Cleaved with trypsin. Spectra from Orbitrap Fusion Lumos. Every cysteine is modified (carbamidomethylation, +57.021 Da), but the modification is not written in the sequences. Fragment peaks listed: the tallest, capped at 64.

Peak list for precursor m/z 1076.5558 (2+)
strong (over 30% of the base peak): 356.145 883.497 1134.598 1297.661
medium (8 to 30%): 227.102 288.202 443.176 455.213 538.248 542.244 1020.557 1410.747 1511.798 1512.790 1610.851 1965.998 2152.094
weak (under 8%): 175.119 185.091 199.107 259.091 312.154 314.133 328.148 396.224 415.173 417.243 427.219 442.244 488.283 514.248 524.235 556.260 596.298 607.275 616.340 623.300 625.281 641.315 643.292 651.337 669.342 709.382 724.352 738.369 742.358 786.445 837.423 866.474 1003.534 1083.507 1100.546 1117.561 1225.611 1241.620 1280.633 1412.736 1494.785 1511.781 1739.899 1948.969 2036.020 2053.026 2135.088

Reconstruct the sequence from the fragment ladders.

Precursor: m/z 1076.5558; charge: 2+; neutral mass: 2151.097 Da.

y series, read from the C-terminus, beginning at water plus a proton (19.018):
y1 175.119: +156.101 = R
y2 288.202: +113.083 = L/I
y3 417.243: +129.041 = E
y4 488.283: +71.040 = A
y5 616.340: +128.057 = Q
y7 786.445: +170.105 = a gap that may be A + V, or G + L/I (this step gives no order)
y8 883.497: +97.052 = P
y9 1020.557: +137.060 = H
y10 1134.598: +114.041 = N
y11 1297.661: +163.063 = Y
y12 1410.747: +113.086 = L/I
y13 1511.798: +101.051 = T
y14 1610.851: +99.053 = V
y15 1739.899: +129.048 = E
y17 1965.998: +226.099 = a gap that may be E + P (this step gives no order)
y18 2053.026: +87.028 = S
Taking the last y ion from MH+ leaves 99.08 = V

b series, reading in from the N-terminus, initial value a proton (1.007):
b 542.244: +541.237 = an unread stretch
b 641.315: +99.071 = V
b 742.358: +101.043 = T

That gives VS[226.099]EVTLYNHP[170.105]QAELR; these steps do not settle the rest. L stands for leucine or isoleucine, which have the same mass.

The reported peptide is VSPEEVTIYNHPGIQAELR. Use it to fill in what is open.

PE accounts for the 226.099 gap (calc. 226.095).
GI accounts for the 170.105 gap (calc. 170.106).
Peptide mass: 2151.096 Da (calculated).

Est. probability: 0.99
Labelled peaks: 175.119 -> y1 | 185.091 -> internal SP | 199.107 -> internal PE-CO | 227.102 -> internal PE | 259.091 -> internal EE | 288.202 -> y2 | 314.133 -> internal SPE | 356.145 -> internal PEE | 396.224 -> internal PGIQ | 415.173 -> internal YNH | 417.243 -> y3 | 443.176 -> internal SPEE | 455.213 -> internal PEEV | 488.283 -> y4 | 514.248 -> a5 | 524.235 -> b5-H2O | 542.244 -> b5 | 556.260 -> internal PEEVT | 596.298 -> internal PGIQAE | 616.340 -> y5 | 623.300 -> b6-H2O | 641.315 -> b6 | 669.342 -> internal PEEVTI | 724.352 -> b7-H2O | 742.358 -> b7 | 786.445 -> y7 | 866.474 -> y8-NH3 | 883.497 -> y8 | 1003.534 -> y9-NH3 | 1020.557 -> y9 | 1134.598 -> y10 | 1280.633 -> y11-NH3 | 1297.661 -> y11 | 1410.747 -> y12 | 1511.798 -> y13 | 1512.790 -> y13 M+1 | 1610.851 -> y14 | 1739.899 -> y15 | 1948.969 -> y17-NH3 | 1965.998 -> y17 | 2036.020 -> y18-NH3 | 2053.026 -> y18 | 2152.094 -> parent